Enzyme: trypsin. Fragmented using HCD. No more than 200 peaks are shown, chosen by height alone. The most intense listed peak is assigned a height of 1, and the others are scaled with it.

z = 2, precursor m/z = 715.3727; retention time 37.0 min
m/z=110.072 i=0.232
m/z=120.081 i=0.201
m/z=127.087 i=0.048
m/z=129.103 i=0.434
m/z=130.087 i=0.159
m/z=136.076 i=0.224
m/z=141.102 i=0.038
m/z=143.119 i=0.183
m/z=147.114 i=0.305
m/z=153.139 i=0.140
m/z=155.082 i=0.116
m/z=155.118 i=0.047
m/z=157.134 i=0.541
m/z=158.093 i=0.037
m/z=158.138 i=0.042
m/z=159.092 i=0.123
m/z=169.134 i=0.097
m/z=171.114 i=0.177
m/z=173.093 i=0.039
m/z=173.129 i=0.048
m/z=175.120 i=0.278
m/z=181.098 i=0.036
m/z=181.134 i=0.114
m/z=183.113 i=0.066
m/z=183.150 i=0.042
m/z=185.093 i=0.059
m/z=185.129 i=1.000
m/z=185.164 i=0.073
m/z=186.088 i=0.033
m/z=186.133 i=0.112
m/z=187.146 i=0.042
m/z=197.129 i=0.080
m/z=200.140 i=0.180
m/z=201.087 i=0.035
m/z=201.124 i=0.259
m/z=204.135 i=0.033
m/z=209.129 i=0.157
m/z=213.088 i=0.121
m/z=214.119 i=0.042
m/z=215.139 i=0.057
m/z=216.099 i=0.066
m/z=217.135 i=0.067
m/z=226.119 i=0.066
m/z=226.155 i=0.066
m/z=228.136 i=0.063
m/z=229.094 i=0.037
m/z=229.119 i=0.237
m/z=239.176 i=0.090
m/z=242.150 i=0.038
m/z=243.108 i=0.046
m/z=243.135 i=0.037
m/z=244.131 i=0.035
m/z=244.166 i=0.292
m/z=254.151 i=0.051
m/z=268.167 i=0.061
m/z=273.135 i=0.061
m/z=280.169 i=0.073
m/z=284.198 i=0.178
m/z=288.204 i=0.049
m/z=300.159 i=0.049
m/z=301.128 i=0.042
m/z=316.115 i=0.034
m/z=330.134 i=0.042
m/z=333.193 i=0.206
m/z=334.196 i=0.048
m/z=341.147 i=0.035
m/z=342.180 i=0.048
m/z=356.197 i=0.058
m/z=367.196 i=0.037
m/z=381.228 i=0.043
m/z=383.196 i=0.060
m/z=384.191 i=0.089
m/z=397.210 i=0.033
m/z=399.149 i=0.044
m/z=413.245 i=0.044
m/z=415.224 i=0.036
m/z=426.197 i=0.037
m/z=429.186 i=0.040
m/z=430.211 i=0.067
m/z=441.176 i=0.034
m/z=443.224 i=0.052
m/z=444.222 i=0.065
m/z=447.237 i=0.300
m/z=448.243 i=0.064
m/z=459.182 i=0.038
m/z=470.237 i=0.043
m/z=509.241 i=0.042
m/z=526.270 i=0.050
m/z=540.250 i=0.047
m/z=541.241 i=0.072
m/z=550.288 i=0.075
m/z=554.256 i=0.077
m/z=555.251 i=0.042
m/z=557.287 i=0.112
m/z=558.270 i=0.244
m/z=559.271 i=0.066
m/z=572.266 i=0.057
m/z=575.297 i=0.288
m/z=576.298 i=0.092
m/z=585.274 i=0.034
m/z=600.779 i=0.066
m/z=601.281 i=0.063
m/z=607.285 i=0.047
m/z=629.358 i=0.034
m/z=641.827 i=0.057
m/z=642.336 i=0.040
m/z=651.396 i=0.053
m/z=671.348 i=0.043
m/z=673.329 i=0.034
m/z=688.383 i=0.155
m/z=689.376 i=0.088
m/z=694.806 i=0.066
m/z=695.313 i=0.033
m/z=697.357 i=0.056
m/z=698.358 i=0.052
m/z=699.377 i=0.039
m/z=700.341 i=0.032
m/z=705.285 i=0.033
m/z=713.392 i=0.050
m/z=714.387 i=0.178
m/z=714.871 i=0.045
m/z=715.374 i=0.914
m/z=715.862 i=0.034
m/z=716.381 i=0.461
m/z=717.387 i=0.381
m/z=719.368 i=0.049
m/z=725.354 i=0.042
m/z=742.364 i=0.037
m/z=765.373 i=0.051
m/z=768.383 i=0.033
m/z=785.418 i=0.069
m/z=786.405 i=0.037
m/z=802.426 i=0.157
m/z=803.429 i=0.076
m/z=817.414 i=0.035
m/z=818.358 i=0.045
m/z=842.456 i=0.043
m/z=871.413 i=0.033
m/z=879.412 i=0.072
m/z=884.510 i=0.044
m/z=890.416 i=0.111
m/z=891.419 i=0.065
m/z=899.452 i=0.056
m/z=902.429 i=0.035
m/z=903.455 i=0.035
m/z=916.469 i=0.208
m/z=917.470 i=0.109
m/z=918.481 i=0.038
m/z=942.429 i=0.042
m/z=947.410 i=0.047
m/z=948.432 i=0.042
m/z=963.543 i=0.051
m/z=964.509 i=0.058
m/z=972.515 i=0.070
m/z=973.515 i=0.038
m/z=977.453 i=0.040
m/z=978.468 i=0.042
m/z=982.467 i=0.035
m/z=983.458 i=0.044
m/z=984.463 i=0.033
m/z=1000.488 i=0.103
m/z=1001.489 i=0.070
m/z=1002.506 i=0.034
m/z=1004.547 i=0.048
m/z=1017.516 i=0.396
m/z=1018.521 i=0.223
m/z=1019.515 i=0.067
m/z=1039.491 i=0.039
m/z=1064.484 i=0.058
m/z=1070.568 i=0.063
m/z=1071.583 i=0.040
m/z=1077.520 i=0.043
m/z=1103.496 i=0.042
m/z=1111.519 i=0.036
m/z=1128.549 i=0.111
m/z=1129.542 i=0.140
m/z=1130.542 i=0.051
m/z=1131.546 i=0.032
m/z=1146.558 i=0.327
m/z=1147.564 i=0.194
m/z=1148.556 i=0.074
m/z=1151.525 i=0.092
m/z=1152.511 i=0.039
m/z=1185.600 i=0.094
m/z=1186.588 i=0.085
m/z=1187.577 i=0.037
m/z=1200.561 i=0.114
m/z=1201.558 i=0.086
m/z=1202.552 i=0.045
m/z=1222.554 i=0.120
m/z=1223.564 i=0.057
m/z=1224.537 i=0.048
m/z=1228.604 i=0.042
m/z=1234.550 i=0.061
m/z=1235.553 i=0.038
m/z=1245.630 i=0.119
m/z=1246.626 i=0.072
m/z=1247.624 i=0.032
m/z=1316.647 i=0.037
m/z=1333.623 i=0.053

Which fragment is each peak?
129.103 → y_1-H2O
130.087 → y_1-NH3
143.119 → internal AV-CO
147.114 → y_1
157.134 → a_2
158.138 → a_2 isotope
159.092 → imm W
171.114 → internal AV
185.129 → b_2
186.133 → b_2 isotope
200.140 → internal NI-CO
201.124 → internal VE-CO
216.099 → internal TN
228.136 → internal NI
229.094 → internal NN
229.119 → internal VE
242.150 → internal IQ
243.108 → internal QN
284.198 → b_3
300.159 → internal AVE
333.193 → y_2
334.196 → y_2 isotope
342.180 → internal NNI
356.197 → internal NIQ
413.245 → b_4
430.211 → y_3-NH3
443.224 → internal TNNI
447.237 → y_3
448.243 → y_3 isotope
459.182 → internal ETNN
470.237 → internal NNIQ
557.287 → y_4-H2O
558.270 → y_4-NH3
559.271 → y_4-NH3 isotope
575.297 → y_4
576.298 → y_4 isotope
671.348 → y_5-NH3
688.383 → y_5
715.374 → precursor++
725.354 → b_7-NH3
802.426 → y_6
803.429 → y_6 isotope
916.469 → y_7
917.470 → y_7 isotope
918.481 → y_7 2nd isotope
1000.488 → y_8-NH3
1001.489 → y_8-NH3 isotope
1017.516 → y_8
1018.521 → y_8 isotope
1128.549 → y_9-H2O
1129.542 → y_9-NH3
1130.542 → y_9-NH3 isotope
1131.546 → y_9-NH3 2nd isotope
1146.558 → y_9
1147.564 → y_9 isotope
1228.604 → y_10-NH3
1245.630 → y_10
1246.626 → y_10 isotope
1247.624 → y_10 2nd isotope

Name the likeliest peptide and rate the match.
* LAVETNNIQNWK: strong, 95%
* LAVETNNLQNWK: very weak, 5%
The sequence fits with Ile and with Leu.

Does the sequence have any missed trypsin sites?
None present.